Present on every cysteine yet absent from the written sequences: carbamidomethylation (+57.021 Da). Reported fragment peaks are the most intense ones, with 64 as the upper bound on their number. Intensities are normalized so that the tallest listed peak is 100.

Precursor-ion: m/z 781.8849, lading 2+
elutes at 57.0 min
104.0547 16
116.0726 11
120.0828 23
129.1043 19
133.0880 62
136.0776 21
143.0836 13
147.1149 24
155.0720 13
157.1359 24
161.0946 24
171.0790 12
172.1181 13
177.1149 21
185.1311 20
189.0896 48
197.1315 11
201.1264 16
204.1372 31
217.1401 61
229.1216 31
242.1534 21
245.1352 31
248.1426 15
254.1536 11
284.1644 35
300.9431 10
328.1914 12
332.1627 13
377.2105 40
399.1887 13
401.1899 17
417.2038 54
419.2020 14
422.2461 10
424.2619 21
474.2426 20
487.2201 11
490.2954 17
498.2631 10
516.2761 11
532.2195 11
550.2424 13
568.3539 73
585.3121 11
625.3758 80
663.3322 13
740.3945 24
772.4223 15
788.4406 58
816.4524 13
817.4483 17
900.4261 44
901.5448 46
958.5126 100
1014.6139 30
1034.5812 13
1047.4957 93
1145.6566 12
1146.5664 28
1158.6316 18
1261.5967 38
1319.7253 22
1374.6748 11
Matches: {"STLDVFCSYLTEK": 0.99}
Theoretical neutral mass: 1561.7334 Da | Matched intensity: 36% | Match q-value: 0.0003 | Residues whose order the peaks leave open: S1-T2, S8-Y9, T11-E12
Identified fragments:
104.0547 16 ?
116.0726 11 ?
120.0828 23 Imm-F
129.1043 19 y1-H2O+
133.0880 62 ?
136.0776 21 Imm-Y
143.0836 13 ?
147.1149 24 y1+
155.0720 13 ?
157.1359 24 ?
161.0946 24 a2+
171.0790 12 b2-H2O+
172.1181 13 ?
177.1149 21 ?
185.1311 20 ?
189.0896 48 b2+
197.1315 11 ?
201.1264 16 ?
204.1372 31 ?
217.1401 61 ?
229.1216 31 ?
242.1534 21 ?
245.1352 31 ?
248.1426 15 ?
254.1536 11 ?
284.1644 35 b3-H2O+
300.9431 10 ?
328.1914 12 LDV internal
332.1627 13 ?
377.2105 40 y3+
399.1887 13 b4-H2O+
401.1899 17 ?
417.2038 54 b4+
419.2020 14 ?
422.2461 10 ?
424.2619 21 ?
474.2426 20 ?
487.2201 11 ?
490.2954 17 y4+
498.2631 10 b5-H2O+
516.2761 11 b5+
532.2195 11 ?
550.2424 13 ?
568.3539 73 ?
585.3121 11 ?
625.3758 80 ?
663.3322 13 ?
740.3945 24 y6+
772.4223 15 ?
788.4406 58 ?
816.4524 13 ?
817.4483 17 ?
900.4261 44 y7+
901.5448 46 ?
958.5126 100 ?
1014.6139 30 ?
1034.5812 13 ?
1047.4957 93 y8+
1145.6566 12 ?
1146.5664 28 y9+
1158.6316 18 ?
1261.5967 38 y10+
1319.7253 22 ?
1374.6748 11 y11+

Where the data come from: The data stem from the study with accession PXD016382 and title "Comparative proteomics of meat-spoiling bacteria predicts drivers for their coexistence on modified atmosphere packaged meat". Experimental condition: material: bacterial cells; medium: meat simulation medium; time: exponential growth phase. Protease for the digest: trypsin. Measured on Q Exactive HF-X (HCD).